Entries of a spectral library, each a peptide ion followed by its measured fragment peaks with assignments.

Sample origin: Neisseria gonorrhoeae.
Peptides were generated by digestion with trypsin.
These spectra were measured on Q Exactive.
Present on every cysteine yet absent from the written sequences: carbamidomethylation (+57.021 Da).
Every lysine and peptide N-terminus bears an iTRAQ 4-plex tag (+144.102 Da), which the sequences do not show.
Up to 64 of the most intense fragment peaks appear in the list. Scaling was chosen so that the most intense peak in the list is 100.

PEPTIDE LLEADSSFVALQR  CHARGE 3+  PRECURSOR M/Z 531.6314
110.072 5
119.049 4
120.081 68 Imm-F
130.065 9
136.076 35
145.109 24 intact tag
157.133 5
161.092 4
175.119 22 y1+
207.113 5
219.149 7
227.214 30
230.199 13 a1+
231.215 36
233.222 41
242.150 5 LQ internal
258.194 27 b1+
268.141 6
269.124 5
286.151 15 y2-NH3+
291.215 26
303.178 10 y2+
317.175 5
348.237 7
362.253 5
371.278 14 b2+
399.237 5 y3-NH3+
402.248 5
416.262 29 y3+
420.258 10
458.273 18
460.778 4
470.271 6 y4-NH3+
472.327 5 a3+
487.299 100 y4+
490.279 5
500.321 51 b3+
529.311 66
553.349 6 b4-H2O+
571.358 36 b4+
586.367 67 y5+
632.359 6
637.331 10
660.351 48
686.384 51 b5+
733.435 29 y6+
737.452 4
742.954 5
743.102 4
755.401 23 b6-H2O+
773.422 22 b6+
820.467 7 y7+
824.427 27
833.403 5
842.439 35 b7-H2O+
860.445 10 b7+
880.433 12
892.563 5
902.546 9
989.506 6 b8-H2O+
991.638 19
1019.627 23
1132.711 15
1245.793 5
Reliability: very high, 99%